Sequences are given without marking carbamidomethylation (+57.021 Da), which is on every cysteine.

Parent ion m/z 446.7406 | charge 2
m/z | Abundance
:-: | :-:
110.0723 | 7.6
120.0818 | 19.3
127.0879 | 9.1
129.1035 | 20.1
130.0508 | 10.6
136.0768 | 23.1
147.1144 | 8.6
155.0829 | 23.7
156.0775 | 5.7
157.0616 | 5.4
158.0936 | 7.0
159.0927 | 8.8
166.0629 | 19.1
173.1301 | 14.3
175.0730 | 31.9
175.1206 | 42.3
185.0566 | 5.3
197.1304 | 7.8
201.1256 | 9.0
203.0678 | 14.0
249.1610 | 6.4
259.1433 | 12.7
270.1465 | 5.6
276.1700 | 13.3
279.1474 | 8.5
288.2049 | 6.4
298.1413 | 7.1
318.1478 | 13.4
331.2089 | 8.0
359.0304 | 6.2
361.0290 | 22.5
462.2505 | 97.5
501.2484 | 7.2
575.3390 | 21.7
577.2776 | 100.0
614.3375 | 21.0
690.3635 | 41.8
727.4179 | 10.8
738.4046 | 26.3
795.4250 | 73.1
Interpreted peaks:
y1 +R 175.1206
y3 +GV 331.2089
y4 +M 462.2505
y5 +L 575.3390
y6 +Y 738.4046
y7 +G 795.4250
b2 +PG 155.0829
b3 +Y 318.1478
y1-17 158.0936
a2 127.0879
imm(Y) 136.0768
Suggested sequence: PGYLMGVR
How sure: near certain, 99%
Alternative assignments: none found
Modifications: none
Chemical formula: C40H65N11O10S
Calculated mass: 891.4637 Da
Mass error: +3.3 ppm
Explained intensity: 43%
Bond coverage: 6 of 7
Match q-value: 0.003
From protein: Ornithine aminotransferase, mitochondrial (OAT, P04181)
Residues: 243-250
Taxon: Homo sapiens
Cleavage: one end was not made by the enzyme
Residues the ladder does not order: G6-V7

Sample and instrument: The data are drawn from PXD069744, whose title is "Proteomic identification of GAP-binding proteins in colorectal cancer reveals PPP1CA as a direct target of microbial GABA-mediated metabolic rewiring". The sample analysed here came from Homo sapiens. Sample details: strain: RKO; material: cell lysate; health: colorectal cancer; treatment: glyceraldehyde 3-phosphate. Proteins were subjected to digestion with trypsin. Tandem mass spectra were obtained on Orbitrap Fusion Lumos by means of HCD fragmentation.